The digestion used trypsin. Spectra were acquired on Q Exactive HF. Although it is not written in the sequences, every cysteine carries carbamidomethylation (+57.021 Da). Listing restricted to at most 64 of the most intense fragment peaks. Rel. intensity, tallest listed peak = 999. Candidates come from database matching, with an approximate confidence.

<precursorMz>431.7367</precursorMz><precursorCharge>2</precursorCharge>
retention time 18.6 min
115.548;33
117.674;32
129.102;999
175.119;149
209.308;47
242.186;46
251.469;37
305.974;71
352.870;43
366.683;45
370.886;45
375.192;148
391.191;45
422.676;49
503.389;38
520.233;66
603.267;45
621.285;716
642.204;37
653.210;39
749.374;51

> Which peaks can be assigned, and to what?
* 175.12 = y1
* 242.19 = b2
* 366.68 = y6-NH3^2
* 375.19 = y6^2
* 391.19 = y3
* 520.23 = y4
* 603.27 = y5-H2O
* 621.29 = y5
* 749.37 = y6

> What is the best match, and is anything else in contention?
LKTESER
Confidence: secure
Other contenders: none in contention